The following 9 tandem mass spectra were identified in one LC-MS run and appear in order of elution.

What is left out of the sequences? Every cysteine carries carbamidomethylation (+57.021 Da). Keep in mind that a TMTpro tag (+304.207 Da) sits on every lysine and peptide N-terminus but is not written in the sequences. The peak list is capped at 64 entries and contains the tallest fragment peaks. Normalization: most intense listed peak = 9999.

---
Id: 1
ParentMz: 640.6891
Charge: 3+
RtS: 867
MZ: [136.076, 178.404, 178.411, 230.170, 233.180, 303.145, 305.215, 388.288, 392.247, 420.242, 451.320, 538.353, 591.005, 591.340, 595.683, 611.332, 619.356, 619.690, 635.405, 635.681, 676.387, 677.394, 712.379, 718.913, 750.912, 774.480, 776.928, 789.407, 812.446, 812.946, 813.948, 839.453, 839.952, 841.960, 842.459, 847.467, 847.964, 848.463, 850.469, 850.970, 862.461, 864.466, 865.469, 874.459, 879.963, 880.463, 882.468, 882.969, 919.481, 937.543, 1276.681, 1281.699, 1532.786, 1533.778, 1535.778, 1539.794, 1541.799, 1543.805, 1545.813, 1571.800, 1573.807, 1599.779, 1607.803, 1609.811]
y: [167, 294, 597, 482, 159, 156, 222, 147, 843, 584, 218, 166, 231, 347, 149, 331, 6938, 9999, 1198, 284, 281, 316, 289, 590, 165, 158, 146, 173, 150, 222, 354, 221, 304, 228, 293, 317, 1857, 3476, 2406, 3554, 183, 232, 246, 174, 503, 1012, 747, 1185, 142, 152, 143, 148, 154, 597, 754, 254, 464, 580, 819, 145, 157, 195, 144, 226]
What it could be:
#1 DM(+15.99)AQSIYRPSK (high, 90%)
Formula: C71[13C]14H140N18[15N]4O25S
Monoisotopic mass: 1919.0432 Da
Error: +1.2 ppm
Organism: Homo sapiens
Precursor neutral mass: 1919.045 Da
Order not shown by the fragments: A3-R8
Peak annotations: 136.076 (imm Y), 305.215 (intact tag), 392.247 (a_1), 420.242 (b_1), 451.320 (y_1), 538.353 (y_2), 619.356 (p-64(3+)), 619.690 (p-64(3+) isotope), 635.405 (y_3), 677.394 (y_9(2+)), 718.913 (y_10-64(2+)), 750.912 (y_10(2+)), 774.480 (y_4-17), 789.407 (b_5-64), 937.543 (y_5-17)

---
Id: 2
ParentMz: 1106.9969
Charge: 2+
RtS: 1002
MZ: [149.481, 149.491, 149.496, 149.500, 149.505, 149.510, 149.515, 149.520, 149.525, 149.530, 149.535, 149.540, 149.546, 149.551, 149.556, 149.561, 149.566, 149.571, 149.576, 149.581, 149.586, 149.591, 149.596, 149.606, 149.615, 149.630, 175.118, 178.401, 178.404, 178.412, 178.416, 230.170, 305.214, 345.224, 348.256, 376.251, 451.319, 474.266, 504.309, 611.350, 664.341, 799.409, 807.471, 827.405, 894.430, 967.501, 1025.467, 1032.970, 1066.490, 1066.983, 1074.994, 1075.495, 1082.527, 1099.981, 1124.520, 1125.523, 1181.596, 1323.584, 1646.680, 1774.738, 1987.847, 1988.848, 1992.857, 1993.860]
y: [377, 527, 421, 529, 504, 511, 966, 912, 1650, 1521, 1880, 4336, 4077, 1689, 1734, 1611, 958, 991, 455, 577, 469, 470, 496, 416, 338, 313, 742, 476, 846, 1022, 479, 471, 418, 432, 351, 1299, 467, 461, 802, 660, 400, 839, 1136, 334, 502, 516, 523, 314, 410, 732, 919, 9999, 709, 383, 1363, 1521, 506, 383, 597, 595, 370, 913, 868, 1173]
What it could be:
#1 AQCYM(+15.99)DTEQYEEAVR (high, 90%)
Formula: C86[13C]7H142N22[15N]2O34S2
Monoisotopic mass: 2211.9737 Da
Error: +2.5 ppm
Organism: Homo sapiens
Precursor neutral mass: 2211.979 Da
Order not shown by the fragments: M5-D6, T7-E8, Q9-E11, A13-V14
Peak annotations: 175.118 (y_1), 305.214 (intact tag), 345.224 (y_3), 348.256 (a_1), 376.251 (b_1), 474.266 (y_4), 504.309 (b_2), 664.341 (b_3), 799.409 (a_4), 827.405 (b_4), 894.430 (y_7), 1025.467 (b_6-64), 1074.994 (p-64(2+)), 1124.520 (y_9), 1125.523 (y_9 isotope)

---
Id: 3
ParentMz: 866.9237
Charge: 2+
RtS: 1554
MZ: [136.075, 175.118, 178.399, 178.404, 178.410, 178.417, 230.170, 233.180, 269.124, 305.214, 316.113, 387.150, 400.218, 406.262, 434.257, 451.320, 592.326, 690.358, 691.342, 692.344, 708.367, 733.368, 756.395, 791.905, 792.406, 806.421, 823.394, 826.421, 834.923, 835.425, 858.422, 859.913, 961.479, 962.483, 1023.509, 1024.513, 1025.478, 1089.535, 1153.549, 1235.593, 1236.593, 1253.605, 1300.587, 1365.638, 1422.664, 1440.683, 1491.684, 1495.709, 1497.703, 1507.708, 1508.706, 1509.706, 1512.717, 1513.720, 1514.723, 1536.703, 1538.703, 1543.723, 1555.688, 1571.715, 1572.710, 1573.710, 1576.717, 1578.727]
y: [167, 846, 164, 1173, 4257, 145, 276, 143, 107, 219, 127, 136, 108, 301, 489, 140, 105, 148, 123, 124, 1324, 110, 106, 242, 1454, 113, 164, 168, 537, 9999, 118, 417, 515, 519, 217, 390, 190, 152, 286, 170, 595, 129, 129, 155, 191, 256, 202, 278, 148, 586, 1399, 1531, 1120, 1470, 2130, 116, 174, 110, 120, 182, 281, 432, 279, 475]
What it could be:
#1 EM(+15.99)ESIDQYIER (high, 90%)
Formula: C67[13C]7H118N16[15N]2O27S
Monoisotopic mass: 1731.8310 Da
Error: +1.1 ppm
Organism: Homo sapiens
Precursor neutral mass: 1731.833 Da
Order not shown by the fragments: M2-E3, S4-I5, Q7-E10
Peak annotations: 136.075 (imm Y), 175.118 (y_1), 305.214 (intact tag), 400.218 (y_3-17), 406.262 (a_1), 434.257 (b_1), 690.358 (y_5-18), 691.342 (y_5-17), 708.367 (y_5), 733.368 (b_4-64), 823.394 (y_6), 834.923 (p-64(2+)), 961.479 (b_6-64), 962.483 (b_6-64 isotope), 1023.509 (y_8), 1025.478 (b_6), 1089.535 (b_7-64), 1235.593 (y_10-64)

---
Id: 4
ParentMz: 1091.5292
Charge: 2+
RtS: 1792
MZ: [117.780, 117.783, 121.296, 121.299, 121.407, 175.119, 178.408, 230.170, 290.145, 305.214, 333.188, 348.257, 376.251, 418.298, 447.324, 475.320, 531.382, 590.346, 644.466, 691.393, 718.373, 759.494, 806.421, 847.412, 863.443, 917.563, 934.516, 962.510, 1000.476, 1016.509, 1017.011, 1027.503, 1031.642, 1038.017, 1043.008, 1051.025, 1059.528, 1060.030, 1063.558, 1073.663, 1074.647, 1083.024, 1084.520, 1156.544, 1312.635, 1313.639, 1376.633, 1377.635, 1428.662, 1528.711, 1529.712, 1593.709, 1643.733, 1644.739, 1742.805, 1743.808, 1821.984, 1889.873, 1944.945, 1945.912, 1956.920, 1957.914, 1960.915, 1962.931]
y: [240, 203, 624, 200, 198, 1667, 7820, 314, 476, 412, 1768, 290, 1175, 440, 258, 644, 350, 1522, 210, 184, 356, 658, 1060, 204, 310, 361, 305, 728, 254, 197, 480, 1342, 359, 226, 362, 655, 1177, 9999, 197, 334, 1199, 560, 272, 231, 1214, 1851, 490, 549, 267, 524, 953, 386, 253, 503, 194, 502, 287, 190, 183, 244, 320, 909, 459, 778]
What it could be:
#1 AVDTDGVEPM(+15.99)ESVLEDR (very high, 99%)
Formula: C84[13C]7H149N21[15N]2O36S
Monoisotopic mass: 2181.0432 Da
Error: +0.3 ppm
Organism: Homo sapiens
Precursor neutral mass: 2181.044 Da
Order not shown by the fragments: E8-M10, S12-E15
Peak annotations: 175.119 (y_1), 290.145 (y_2), 305.214 (intact tag), 348.257 (a_1), 376.251 (b_1), 447.324 (a_2), 475.320 (b_2), 590.346 (b_3), 691.393 (b_4), 718.373 (y_6), 806.421 (b_5), 847.412 (y_7), 863.443 (b_6), 934.516 (a_7), 962.510 (b_7), 1027.503 (y_9-64), 1059.528 (p-64(2+)), 1083.024 (p-17(2+)), 1156.544 (y_10-64), 1312.635 (y_12-64), 1313.639 (y_12-64 isotope), 1376.633 (y_12), 1377.635 (y_12 isotope), 1528.711 (y_14-64), 1529.712 (y_14-64 isotope), 1643.733 (y_15-64), 1742.805 (y_16-64)

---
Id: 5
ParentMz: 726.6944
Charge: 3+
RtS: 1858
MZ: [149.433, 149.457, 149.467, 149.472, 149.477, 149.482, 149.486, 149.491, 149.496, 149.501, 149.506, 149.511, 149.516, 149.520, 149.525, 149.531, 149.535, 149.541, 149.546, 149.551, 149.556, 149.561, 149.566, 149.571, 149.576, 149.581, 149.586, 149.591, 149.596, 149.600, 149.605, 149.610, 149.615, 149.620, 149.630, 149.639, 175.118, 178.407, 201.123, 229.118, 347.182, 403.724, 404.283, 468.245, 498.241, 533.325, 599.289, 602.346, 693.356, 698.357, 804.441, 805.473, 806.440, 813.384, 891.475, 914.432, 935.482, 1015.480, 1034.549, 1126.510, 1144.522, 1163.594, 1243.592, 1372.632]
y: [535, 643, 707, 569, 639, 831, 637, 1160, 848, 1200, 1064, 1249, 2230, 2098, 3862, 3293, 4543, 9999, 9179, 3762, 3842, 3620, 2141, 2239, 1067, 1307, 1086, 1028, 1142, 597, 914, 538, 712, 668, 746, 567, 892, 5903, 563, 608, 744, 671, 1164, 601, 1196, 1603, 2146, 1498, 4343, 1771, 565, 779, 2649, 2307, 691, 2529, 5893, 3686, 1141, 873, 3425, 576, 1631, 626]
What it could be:
#1 VECLEVETTDVTGHER (very high, 99%)
Formula: C84[13C]7H149N23[15N]2O34S
Monoisotopic mass: 2177.0595 Da
Error: +0.9 ppm
Organism: Homo sapiens
Precursor neutral mass: 2177.061 Da
Order not shown by the fragments: G13-E15
Peak annotations: 175.118 (y_1), 404.283 (b_1), 498.241 (y_4), 533.325 (b_2), 599.289 (y_5), 693.356 (b_3), 698.357 (y_6), 806.440 (b_4), 813.384 (y_7), 914.432 (y_8), 935.482 (b_5), 1015.480 (y_9), 1034.549 (b_6), 1126.510 (y_10-18), 1144.522 (y_10), 1163.594 (b_7), 1243.592 (y_11), 1372.632 (y_12)

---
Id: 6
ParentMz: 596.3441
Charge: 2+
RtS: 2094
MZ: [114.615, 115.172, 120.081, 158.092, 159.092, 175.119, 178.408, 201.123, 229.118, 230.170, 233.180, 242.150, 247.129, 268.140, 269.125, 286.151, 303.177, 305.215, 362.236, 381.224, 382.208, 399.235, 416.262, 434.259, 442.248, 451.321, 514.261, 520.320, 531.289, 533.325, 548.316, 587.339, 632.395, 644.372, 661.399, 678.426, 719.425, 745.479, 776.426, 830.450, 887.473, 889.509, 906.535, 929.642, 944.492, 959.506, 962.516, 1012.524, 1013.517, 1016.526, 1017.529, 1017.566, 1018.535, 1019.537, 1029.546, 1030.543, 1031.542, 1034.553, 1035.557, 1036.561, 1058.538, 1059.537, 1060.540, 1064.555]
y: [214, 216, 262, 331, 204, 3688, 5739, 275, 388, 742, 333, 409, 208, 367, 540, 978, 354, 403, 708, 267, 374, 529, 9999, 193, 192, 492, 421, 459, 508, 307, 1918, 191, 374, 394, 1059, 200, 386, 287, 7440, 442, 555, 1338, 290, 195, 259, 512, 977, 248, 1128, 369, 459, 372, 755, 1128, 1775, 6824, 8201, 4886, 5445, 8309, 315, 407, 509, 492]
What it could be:
#1 GWIDLQR (very high, 99%)
Formula: C48[13C]7H87N13[15N]2O14
Monoisotopic mass: 1190.6732 Da
Error: +0.3 ppm
Organism: Homo sapiens
Precursor neutral mass: 1190.674 Da
Order not shown by the fragments: none
Peak annotations: 158.092 (y_1-17), 159.092 (imm W), 175.119 (y_1), 286.151 (y_2-17), 303.177 (y_2), 305.215 (intact tag), 362.236 (b_1), 399.235 (y_3-17), 416.262 (y_3), 514.261 (y_4-17), 520.320 (a_2), 531.289 (y_4), 548.316 (b_2), 587.339 (p-18(2+)), 644.372 (y_5), 661.399 (b_3), 776.426 (b_4), 830.450 (y_6), 889.509 (b_5), 1017.566 (b_6)

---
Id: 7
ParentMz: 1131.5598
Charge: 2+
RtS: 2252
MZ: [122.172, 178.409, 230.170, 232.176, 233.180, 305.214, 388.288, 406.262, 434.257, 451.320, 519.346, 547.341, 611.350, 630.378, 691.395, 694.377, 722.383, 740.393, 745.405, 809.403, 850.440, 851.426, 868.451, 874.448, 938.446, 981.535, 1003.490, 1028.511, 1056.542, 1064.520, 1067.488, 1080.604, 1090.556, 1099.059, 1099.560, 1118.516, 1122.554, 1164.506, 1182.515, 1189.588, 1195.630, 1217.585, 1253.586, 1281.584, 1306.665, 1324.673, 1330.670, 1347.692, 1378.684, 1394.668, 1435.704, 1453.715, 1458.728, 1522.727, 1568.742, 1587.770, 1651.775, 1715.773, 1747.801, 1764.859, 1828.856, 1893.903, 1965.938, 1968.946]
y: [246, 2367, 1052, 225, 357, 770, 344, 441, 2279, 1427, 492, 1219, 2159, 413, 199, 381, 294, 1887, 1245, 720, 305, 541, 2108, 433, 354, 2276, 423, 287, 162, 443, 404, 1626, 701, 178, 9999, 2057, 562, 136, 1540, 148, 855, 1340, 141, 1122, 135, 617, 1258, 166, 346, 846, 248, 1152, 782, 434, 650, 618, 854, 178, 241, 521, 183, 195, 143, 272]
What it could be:
#1 ELM(+15.99)DEEDVLQECK (very high, 99%)
Formula: C82[13C]14H158N18[15N]4O35S2
Monoisotopic mass: 2261.1052 Da
Error: -0.1 ppm
Organism: Homo sapiens
Precursor neutral mass: 2261.105 Da
Order not shown by the fragments: none
Peak annotations: 305.214 (intact tag), 406.262 (a_1), 434.257 (b_1), 451.320 (y_1), 519.346 (a_2), 547.341 (b_2), 611.350 (y_2), 630.378 (b_3-64), 694.377 (b_3), 722.383 (y_3-18), 740.393 (y_3), 745.405 (b_4-64), 809.403 (b_4), 850.440 (y_4-18), 851.426 (y_4-17), 868.451 (y_4), 874.448 (b_5-64), 938.446 (b_5), 981.535 (y_5), 1003.490 (b_6-64), 1067.488 (b_6), 1080.604 (y_6), 1099.560 (p-64(2+)), 1118.516 (b_7-64), 1122.554 (p-18(2+)), 1164.506 (b_7-18), 1182.515 (b_7), 1195.630 (y_7), 1217.585 (b_8-64), 1253.586 (a_8), 1281.584 (b_8), 1306.665 (y_8-18), 1324.673 (y_8), 1330.670 (b_9-64), 1394.668 (b_9), 1435.704 (y_9-18), 1453.715 (y_9), 1458.728 (b_10-64), 1522.727 (b_10), 1568.742 (y_10), 1587.770 (b_11-64), 1651.775 (b_11), 1715.773 (y_11), 1747.801 (b_12-64), 1764.859 (y_12-64), 1828.856 (y_12)

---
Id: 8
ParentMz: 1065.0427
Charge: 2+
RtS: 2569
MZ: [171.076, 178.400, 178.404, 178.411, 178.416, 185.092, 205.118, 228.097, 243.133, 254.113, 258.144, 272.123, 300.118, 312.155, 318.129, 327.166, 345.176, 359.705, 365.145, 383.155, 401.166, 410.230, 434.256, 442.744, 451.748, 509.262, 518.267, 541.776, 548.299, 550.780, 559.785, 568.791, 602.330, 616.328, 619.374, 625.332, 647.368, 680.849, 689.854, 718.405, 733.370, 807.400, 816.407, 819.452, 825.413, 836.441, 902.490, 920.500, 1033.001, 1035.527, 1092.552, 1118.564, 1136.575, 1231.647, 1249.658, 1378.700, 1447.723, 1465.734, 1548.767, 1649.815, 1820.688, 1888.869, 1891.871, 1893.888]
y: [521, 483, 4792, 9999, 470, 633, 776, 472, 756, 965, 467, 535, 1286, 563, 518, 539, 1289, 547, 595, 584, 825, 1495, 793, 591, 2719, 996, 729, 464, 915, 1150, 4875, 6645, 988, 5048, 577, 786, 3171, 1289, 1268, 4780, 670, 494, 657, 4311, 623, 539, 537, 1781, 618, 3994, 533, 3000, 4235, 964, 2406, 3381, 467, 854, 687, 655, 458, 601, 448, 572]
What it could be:
#1 ENVATTDTLESTTVGTSV (very high, 99%)
Formula: C82[13C]7H150N20[15N]2O37
Monoisotopic mass: 2128.0708 Da
Error: +0.0 ppm
Organism: Homo sapiens
Precursor neutral mass: 2128.071 Da
Order not shown by the fragments: T12-T16, S17-V18
Peak annotations: 205.118 (y_2), 243.133 (int(LE)), 258.144 (int(TVG)), 300.118 (int(TTD-18)), 318.129 (int(TTD)), 345.176 (y_4-18), 434.256 (b_1), 548.299 (b_2), 619.374 (a_3), 647.368 (b_3), 718.405 (b_4), 733.370 (y_8-18), 819.452 (b_5), 902.490 (b_6-18), 920.500 (b_6), 1035.527 (b_7), 1118.564 (b_8-18), 1136.575 (b_8), 1231.647 (b_9-18), 1249.658 (b_9), 1378.700 (b_10), 1447.723 (b_11-18), 1465.734 (b_11), 1548.767 (b_12-18), 1649.815 (b_13-18)

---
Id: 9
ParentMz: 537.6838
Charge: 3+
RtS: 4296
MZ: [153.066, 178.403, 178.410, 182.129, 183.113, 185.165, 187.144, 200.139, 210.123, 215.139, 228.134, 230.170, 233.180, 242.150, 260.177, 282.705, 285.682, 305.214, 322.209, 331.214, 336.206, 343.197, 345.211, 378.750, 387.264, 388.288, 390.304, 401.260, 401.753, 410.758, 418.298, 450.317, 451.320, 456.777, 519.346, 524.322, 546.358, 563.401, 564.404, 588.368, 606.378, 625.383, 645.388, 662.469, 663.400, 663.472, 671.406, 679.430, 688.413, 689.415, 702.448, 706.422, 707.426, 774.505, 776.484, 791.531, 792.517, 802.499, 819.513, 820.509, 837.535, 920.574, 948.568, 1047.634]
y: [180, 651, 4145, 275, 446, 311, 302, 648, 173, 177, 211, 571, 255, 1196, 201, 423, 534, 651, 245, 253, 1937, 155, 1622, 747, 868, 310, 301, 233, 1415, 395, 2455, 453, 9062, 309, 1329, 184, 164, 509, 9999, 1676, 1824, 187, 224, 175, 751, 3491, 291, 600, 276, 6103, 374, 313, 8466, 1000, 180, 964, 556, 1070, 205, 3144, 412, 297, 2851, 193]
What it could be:
#1 ITSTLQVLK (very high, 99%)
Formula: C61[13C]14H133N13[15N]4O20
Monoisotopic mass: 1610.0264 Da
Error: +2.0 ppm
Organism: Homo sapiens
Precursor neutral mass: 1610.030 Da
Order not shown by the fragments: none
Peak annotations: 187.144 (int(TL-28)), 200.139 (int(QV-28)), 215.139 (int(TL)), 228.134 (int(QV)), 242.150 (int(LQ)), 282.705 (y_2(2+)), 305.214 (intact tag), 343.197 (int(TLQ)), 390.304 (a_1), 418.298 (b_1), 451.320 (y_1), 519.346 (b_2), 564.404 (y_2), 588.368 (b_3-18), 606.378 (b_3), 663.472 (y_3), 679.430 (a_4), 689.415 (b_4-18), 707.426 (b_4), 774.505 (y_4-17), 791.531 (y_4), 792.517 (a_5), 802.499 (b_5-18), 820.509 (b_5), 920.574 (a_6), 948.568 (b_6), 1047.634 (b_7)

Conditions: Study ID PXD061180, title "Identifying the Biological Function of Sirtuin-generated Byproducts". The specimen is from Homo sapiens. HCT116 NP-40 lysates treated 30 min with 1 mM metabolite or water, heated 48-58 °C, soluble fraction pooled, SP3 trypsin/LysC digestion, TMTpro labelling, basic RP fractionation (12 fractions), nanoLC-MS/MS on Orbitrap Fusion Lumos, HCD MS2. Sample conditions: strain: HCT116; material: cell lysate; extract: soluble fraction after 48-58 °C heat gradient; multiplexed treatments: water control, O-acetyl-ADP-ribose, ADP-ribose, nicotinamide, NAD, AMP (1 mM each). Digestion enzyme: trypsin. Setup: Orbitrap Fusion Lumos, HCD.